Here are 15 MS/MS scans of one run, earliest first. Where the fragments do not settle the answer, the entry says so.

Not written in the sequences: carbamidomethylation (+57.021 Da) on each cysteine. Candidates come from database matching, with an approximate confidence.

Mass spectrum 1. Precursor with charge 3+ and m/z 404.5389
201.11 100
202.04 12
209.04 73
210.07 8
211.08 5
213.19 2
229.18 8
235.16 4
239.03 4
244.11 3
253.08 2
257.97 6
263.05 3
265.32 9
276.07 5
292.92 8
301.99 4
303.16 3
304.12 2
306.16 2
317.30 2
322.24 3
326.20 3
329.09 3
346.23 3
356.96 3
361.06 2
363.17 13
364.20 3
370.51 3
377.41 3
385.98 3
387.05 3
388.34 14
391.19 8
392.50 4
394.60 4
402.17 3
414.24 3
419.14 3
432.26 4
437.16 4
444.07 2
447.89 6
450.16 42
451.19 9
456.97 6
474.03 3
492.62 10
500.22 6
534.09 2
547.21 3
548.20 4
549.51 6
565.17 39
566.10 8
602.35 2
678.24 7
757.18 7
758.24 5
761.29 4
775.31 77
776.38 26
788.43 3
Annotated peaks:
276.07,y2+ +TR
363.17,y3+ +S
450.16,y4+ +S
565.17,y5+ +N[Deamidated]
678.24,y6+ +I
775.31,y7+ +P
388.34,y7++
492.62,y9++ +AH
437.16,b4+
419.14,b4-H2O+
201.11,a2+
364.20,y3+ isotope
451.19,y4+ isotope
566.10,y5+ isotope
776.38,y7+ isotope
Hits: {"DIAHPIN[Deamidated]SSTR": 0.98}
Precursor error: +0.5 ppm

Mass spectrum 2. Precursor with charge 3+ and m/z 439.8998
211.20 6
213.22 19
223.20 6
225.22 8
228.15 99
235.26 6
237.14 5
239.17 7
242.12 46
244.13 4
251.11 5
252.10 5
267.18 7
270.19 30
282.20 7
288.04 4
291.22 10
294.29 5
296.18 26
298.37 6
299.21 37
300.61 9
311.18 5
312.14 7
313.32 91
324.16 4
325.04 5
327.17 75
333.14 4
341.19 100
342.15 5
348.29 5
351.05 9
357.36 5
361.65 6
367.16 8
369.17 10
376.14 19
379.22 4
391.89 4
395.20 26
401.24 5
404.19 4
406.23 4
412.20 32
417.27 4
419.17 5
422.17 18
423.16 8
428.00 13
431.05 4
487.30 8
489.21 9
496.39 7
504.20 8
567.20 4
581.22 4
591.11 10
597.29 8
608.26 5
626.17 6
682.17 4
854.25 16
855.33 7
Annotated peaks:
376.14,y4+
489.21,y5+ +I
379.22,y7++ +MH
854.25,y8+ +P
428.00,y8++
496.39,y9++ +H
228.15,b2+ +LN
327.17,b3+ +V
244.13,y2-H2O+
487.30,y9-H2O++
299.21,a3+
855.33,y8+ isotope
Hits: {"LNVHPMHIGGSR": 0.99}
Precursor error: +0.3 ppm
Species: Bacillus subtilis

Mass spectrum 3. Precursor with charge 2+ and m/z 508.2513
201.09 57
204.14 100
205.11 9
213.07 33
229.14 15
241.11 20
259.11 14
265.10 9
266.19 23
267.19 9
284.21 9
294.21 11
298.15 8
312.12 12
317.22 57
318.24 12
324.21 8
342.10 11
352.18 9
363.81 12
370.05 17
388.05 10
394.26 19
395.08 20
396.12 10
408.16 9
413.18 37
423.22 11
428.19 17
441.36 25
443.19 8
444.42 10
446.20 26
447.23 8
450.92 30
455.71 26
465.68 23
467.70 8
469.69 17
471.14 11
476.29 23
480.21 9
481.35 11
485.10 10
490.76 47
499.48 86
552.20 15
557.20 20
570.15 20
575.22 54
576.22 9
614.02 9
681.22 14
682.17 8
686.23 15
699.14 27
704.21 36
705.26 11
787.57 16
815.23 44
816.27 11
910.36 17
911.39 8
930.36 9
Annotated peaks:
204.14,y2+ +GK
317.22,y3+ +L
446.20,y4+ +E
575.22,y5+ +E
704.21,y6+ +E
394.26,y7++ +T[Dehydrated]
450.92,y8++ +L
229.14,b2+ +DL
312.12,b3+ +T[Dehydrated]
570.15,b5+ +EE
699.14,b6+ +E
428.19,y4-H2O+
557.20,y5-H2O+
686.23,y6-H2O+
294.21,b3-H2O+
552.20,b5-H2O+
681.22,b6-H2O+
201.09,a2+
284.21,a3+
499.48,prec-H2O++
447.23,y4+ isotope
576.22,y5+ isotope
682.17,b6-H2O+ isotope
705.26,y6+ isotope
Hits: {"DLT[Dehydrated]EEELGK": 0.90}
Precursor error: +1.1 ppm
Species: Bacillus subtilis

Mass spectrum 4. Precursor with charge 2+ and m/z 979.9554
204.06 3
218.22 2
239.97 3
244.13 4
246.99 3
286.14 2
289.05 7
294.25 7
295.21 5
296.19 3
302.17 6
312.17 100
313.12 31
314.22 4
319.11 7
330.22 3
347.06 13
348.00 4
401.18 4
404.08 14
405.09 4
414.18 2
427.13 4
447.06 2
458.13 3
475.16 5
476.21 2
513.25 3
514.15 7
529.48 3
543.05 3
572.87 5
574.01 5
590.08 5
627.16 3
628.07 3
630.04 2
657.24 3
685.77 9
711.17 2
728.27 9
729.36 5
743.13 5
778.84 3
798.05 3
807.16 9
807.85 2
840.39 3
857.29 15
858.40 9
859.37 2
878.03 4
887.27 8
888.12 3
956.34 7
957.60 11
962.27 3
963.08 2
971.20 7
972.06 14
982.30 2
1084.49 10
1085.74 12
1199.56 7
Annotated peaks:
312.17,y2+ +HR
427.13,y3+ +D
514.15,y4+ +S
627.16,y5+ +L
728.27,y6+ +T
956.34,y8+ +VE
1084.49,y9+ +K
1199.56,y10+ +D
685.77,y12++ +GI
807.16,y15++ +GAN[Deamidated]
887.27,y16++ +C
347.06,b2+ +WC
404.08,b3+ +G
475.16,b4+ +A
590.08,b5+ +N[Deamidated]
711.17,y6-NH3+
840.39,y7-NH3+
630.04,b6-NH3+
743.13,b7-NH3+
319.11,a2+
447.06,a4+
857.29,y7+ or b8-H2O+
405.09,b3+ isotope
476.21,b4+ isotope
729.36,y6+ isotope
Hits: {"WCGAN[Deamidated]GIDKVETLSDHR": 0.95}
Precursor error: +0.5 ppm
Species: Bacillus subtilis

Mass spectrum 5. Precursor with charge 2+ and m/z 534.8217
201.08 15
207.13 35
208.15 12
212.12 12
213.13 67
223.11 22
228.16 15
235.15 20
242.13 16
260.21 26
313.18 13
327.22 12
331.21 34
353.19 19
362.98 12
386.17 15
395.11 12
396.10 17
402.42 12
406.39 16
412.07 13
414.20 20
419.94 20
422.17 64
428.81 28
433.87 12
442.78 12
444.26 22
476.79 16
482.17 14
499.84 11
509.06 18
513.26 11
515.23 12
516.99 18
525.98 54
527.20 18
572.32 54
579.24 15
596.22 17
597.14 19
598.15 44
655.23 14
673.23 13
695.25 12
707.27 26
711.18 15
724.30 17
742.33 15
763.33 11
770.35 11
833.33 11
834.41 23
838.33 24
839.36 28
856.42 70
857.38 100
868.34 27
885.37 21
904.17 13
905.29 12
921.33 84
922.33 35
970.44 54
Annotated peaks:
260.21,y2+ +LK
331.21,y3+ +A
444.26,y4+ +L
515.23,y5+ +A
572.32,y6+ +G
655.23,y7+ +T[Dehydrated]
742.33,y8+ +S
856.42,y9+ +N
428.81,y9++
213.13,b2+ +VL
327.22,b3+ +N
414.20,b4+ +S
242.13,y2-H2O+
313.18,y3-H2O+
396.10,b4-H2O+
386.17,a4+
525.98,prec-H2O++
Hits: {"VLNST[Dehydrated]GALALK": 0.65, "VLNS[Dehydrated]TGALALK": 0.25}
The site of the modification is ambiguous.
Species: Bacillus subtilis

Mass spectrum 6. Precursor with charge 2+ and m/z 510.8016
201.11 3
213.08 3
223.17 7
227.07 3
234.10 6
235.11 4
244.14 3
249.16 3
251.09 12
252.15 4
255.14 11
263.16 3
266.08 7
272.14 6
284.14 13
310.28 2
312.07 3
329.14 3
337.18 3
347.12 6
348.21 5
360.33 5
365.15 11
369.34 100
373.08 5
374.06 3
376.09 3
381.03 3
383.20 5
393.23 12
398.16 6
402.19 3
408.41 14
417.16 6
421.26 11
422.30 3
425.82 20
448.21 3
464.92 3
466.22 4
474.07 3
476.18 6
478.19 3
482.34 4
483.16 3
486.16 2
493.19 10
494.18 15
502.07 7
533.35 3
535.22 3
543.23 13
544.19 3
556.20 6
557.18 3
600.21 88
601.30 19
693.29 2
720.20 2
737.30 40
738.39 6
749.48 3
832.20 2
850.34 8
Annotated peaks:
373.08,y3+ +TPR
486.16,y4+ +L
543.23,y5+ +G
600.21,y6+ +G
737.30,y7+ +H
369.34,y7++
850.34,y8+ +L
425.82,y8++
284.14,b3+ +GLL
421.26,b4+ +H
478.19,b5+ +G
535.22,b6+ +G
749.48,b8+ +LT
255.14,y2-NH3+
266.08,b3-H2O+
393.23,a4+
422.30,b4+ isotope
544.19,y5+ isotope
601.30,y6+ isotope
738.39,y7+ isotope
Hits: {"GLLHGGLTPR": 0.99}
Precursor error: +1.0 ppm
Species: Bacillus subtilis

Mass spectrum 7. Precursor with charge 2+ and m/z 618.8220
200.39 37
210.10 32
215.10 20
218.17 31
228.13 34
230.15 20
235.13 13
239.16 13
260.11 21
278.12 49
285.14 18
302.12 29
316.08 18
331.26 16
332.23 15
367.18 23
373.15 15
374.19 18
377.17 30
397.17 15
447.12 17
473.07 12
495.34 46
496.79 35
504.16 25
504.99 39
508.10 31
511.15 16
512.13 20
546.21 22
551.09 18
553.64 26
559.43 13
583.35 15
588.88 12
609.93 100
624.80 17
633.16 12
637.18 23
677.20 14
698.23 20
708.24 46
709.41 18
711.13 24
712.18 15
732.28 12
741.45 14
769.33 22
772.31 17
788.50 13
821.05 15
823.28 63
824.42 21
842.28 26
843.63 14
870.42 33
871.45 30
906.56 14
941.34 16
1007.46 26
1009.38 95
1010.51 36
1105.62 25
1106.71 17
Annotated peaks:
218.17,y2+ +AK
331.26,y3+ +L
698.23,y6+ +FGY
769.33,y7+ +A
870.42,y8+ +T
1007.46,y9+ +H
230.15,b2+ +TQ
367.18,b3+ +H
906.56,b8+
609.93,prec-H2O++
Hits: {"TQHTAFGYLAK": 0.99}
Precursor error: -0.3 ppm
Species: Bacillus subtilis

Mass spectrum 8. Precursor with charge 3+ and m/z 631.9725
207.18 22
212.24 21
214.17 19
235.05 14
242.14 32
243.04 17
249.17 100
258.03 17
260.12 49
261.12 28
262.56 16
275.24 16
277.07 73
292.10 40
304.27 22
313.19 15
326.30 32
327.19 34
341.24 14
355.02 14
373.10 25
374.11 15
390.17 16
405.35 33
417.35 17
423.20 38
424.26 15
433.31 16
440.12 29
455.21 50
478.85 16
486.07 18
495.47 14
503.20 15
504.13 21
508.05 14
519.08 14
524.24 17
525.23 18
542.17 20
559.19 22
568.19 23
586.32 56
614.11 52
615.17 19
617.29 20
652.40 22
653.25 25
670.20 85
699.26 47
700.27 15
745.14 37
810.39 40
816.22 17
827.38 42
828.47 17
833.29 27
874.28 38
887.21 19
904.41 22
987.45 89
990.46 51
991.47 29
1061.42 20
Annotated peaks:
260.12,y2+ +IK
423.20,y3+ +Y
212.24,y3++
586.32,y4+ +Y
699.26,y5+ +L
827.38,y6+ +Q
990.46,y7+ +Y
1061.42,y8+ +A
455.21,b4+
542.17,b5+ +S
670.20,b6+ +Q
833.29,b7+ +Y
417.35,b7++
904.41,b8+ +A
874.28,b14++
242.14,y2-H2O+
810.39,y6-NH3+
524.24,b5-H2O+
525.23,b9-H2O++ or b5-NH3+
424.26,y3+ isotope
700.27,y5+ isotope
828.47,y6+ isotope
991.47,y7+ isotope
Hits: {"PNNESQYAYQLYYIK": 0.99}
Precursor error: +0.6 ppm
Species: Bacillus subtilis

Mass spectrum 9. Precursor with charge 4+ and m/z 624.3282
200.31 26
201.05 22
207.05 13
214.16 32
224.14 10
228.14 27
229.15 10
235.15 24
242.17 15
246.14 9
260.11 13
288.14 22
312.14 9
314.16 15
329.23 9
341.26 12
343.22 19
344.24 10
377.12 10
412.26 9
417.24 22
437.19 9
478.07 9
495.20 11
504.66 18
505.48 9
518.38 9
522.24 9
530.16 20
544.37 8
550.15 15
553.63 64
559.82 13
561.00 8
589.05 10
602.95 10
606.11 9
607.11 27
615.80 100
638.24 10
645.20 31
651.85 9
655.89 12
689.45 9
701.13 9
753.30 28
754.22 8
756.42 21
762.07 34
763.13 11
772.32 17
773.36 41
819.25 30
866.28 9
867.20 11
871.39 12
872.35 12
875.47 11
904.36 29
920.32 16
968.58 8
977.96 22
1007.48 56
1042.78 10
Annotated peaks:
246.14,y2+ +VK
343.22,y3+ +P
638.24,y6+ +GHT
753.30,y7+ +N[Deamidated]
655.89,y12++
762.07,y14++ +PD
819.25,y15++ +N
875.47,y16++ +L
228.14,b2+ +NI
341.26,b3+ +L
412.26,b4+ +A
871.39,b16++
754.22,y7+ isotope
Hits: {"NILAEFGLNPDHGHIIN[Deamidated]GHTPVK": 0.95}
Precursor error: +2.9 ppm
Species: Bacillus subtilis

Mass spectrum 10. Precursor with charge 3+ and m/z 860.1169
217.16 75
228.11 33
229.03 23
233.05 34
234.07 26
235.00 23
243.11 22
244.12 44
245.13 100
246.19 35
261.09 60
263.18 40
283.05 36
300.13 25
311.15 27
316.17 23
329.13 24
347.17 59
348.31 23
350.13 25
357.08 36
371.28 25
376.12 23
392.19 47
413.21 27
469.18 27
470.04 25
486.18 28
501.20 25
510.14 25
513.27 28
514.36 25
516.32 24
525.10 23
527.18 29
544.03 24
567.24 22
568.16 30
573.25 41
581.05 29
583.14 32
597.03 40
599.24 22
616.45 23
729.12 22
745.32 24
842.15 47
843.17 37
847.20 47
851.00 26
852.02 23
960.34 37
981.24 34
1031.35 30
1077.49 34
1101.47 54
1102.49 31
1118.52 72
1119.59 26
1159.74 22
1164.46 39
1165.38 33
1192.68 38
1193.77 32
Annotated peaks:
501.20,y5+
616.45,y6+ +D
1192.68,y11+
597.03,y11++
981.24,y18++
1101.47,y21++ +AGL
261.09,b2+ +ME
376.12,b3+ +D
371.28,y4-NH3+
486.18,b5-H2O+
851.00,b16-H2O++
233.05,a2+
243.11,b2-H2O+ or y2-NH3+
599.24,b6-H2O+ or y6-NH3+
1193.77,y11+ isotope
Hits: {"MEDAGLGIELVEQPVHKDDLAGLK via the M+1 peak": 0.80}

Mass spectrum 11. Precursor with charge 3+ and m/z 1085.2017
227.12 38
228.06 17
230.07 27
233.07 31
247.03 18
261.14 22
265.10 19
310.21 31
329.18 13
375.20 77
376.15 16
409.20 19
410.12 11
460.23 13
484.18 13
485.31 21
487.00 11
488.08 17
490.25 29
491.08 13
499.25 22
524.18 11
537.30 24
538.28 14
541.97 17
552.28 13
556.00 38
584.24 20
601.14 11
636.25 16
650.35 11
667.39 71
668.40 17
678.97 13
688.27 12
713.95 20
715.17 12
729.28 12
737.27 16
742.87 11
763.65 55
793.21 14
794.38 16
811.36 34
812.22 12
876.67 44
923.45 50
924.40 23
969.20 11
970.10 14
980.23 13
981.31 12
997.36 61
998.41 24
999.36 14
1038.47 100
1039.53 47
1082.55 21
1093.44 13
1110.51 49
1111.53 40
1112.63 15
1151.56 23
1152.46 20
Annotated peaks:
310.21,y2+ +YK
409.20,y3+ +V
537.30,y4+ +Q
636.25,y5+ +V
737.27,y6+ +T
923.45,y8+ +GE
1038.47,y9+ +N[Deamidated]
1151.56,y10+ +I
876.67,y15++
552.28,b5+
667.39,b6+ +D
811.36,b8+ +GS
997.36,b9+ +W
499.25,b9++
1110.51,b10+ +I
556.00,b10++
794.38,b8-NH3+
1082.55,a10+
668.40,b6+ isotope
812.22,b8+ isotope
924.40,y8+ isotope
998.41,b9+ isotope
1039.53,y9+ isotope
1111.53,b10+ isotope
1152.46,y10+ isotope
Hits: {"QRGPIDGSWIYTQPEPYNIN[Deamidated]GETVQVYK": 0.95}
Precursor error: +3.2 ppm
Species: Bacillus subtilis

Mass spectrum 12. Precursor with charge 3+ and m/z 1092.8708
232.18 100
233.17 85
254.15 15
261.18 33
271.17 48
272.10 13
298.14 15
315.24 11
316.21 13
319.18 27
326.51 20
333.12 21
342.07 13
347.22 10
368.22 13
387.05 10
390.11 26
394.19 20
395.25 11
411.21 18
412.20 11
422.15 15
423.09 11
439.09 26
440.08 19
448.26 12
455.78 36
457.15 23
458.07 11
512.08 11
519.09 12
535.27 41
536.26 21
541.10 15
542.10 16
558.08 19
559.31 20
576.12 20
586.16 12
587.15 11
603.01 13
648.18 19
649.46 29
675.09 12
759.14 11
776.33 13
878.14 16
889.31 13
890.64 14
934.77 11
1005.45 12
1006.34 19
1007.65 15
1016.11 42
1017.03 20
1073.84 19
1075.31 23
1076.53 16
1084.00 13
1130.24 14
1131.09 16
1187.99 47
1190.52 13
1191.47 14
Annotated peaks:
232.18,y2+ +GR
347.22,y3+ +N[Deamidated]
878.14,y15++
1016.11,y17++ +YL
1073.84,y18++ +D
1130.24,y19++ +I
1187.99,y20++ +D
1006.34,y26+++
261.18,b2+ +M[Oxidation]I
390.11,b3+ +E
519.09,b4+ +E
675.09,b6+ +GV
457.15,y4-H2O+
558.08,b5-H2O+ or y5-H2O+
576.12,y5+ or b5+
934.77,y16++ or b24+++
Hits: {"M[Oxidation]IEEGVLDDIDYLYGVHVRPIQETQN[Deamidated]GR": 0.95}
Precursor error: +4.2 ppm
Species: Bacillus subtilis

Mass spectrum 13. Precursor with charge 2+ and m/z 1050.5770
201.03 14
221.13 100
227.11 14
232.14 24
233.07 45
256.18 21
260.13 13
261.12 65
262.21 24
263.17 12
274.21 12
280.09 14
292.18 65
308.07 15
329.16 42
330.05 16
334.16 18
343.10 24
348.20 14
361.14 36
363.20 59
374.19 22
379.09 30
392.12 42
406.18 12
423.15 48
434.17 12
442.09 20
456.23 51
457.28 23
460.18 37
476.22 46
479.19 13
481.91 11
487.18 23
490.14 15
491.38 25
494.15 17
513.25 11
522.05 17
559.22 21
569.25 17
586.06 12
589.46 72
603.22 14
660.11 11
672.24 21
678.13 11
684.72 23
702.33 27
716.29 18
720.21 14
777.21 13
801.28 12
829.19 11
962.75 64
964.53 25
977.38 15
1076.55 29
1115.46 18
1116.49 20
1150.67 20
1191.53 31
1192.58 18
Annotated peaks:
456.23,y4+
569.25,y5+ +L
1115.46,y10+
201.03,b2+ +AE
329.16,b3+ +Q
442.09,b4+ +I
513.25,b5+ +A
Hits: {"AEQIATGLTVGSWTDLPLVK via the M+1 peak": 0.80}

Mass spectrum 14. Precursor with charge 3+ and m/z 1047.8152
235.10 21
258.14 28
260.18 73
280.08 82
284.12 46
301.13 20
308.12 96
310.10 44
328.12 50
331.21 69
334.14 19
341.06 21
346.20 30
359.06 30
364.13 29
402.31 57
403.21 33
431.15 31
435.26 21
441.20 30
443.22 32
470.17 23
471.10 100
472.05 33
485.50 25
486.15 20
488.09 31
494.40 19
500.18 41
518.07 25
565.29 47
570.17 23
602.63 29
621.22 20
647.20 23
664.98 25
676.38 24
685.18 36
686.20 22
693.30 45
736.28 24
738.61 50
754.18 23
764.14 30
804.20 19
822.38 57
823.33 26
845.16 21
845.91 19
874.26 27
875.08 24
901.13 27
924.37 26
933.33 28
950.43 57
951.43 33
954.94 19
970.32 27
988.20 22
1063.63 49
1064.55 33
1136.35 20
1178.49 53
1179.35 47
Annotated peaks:
260.18,y2+ +LK
331.21,y3+ +A
402.31,y4+ +A
565.29,y5+ +Y
693.30,y6+ +Q
822.38,y7+ +E
950.43,y8+ +Q
1063.63,y9+ +L
1178.49,y10+ +D
874.26,y15++
954.94,y16++ +C
308.12,b2+ +CF
471.10,b3+ +Y
754.18,b6+ +PAD
988.20,b8+ +FS
676.38,y6-NH3+
621.22,b5-H2O+
736.28,b6-H2O+
970.32,b8-H2O+
280.08,a2+
443.22,a3+
472.05,b3+ isotope
823.33,y7+ isotope
951.43,y8+ isotope
1064.55,y9+ isotope
1179.35,y10+ isotope
Hits: {"CFYPADFSFVCPTELEDLQEQYAALK": 0.99}
Precursor error: +2.9 ppm
Species: Bacillus subtilis

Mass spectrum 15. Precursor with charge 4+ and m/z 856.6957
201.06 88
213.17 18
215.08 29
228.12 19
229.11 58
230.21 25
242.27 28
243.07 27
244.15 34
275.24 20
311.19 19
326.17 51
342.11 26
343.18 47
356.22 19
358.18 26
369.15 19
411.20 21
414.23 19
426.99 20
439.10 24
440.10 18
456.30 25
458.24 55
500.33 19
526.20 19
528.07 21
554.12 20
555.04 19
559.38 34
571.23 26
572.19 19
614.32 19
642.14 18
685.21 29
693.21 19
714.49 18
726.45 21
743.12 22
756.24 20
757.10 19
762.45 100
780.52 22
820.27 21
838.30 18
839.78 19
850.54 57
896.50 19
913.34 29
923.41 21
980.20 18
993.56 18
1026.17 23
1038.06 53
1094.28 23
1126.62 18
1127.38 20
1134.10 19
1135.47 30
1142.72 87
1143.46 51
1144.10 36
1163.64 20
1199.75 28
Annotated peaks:
275.24,y2+ +KK
762.45,y7+
850.54,y15++
1038.06,y18++ +DLF
1142.72,y20++ +PL
1199.75,y21++ +L
229.11,b2+ +DI
342.11,b3+ +L
456.30,b4+ +N
571.23,b5+ +D
913.34,b8+ +IND
458.24,y4-NH3+
439.10,b4-NH3+
201.06,a2+
Hits: {"DILNDINDILPLDLFSTETFKN[Deamidated]ELSSAEKK": 0.50, "DILNDINDILPLDLFSTETFKNELSSAEKK via the M+1 peak": 0.40}
The extra dalton could be deamidation or an isotope peak.
Species: Bacillus subtilis

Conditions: The biological source of the sample is Bacillus subtilis subsp. subtilis NCIB 3610 = ATCC 6051 = DSM 10. Recorded for this sample: strain: NCIB 3610; material: pellicle biofilm cells; time: 32 h. Digestion: trypsin. Fragmentation mode: HCD. MS2 resolution: low (0.5 m/z tolerance).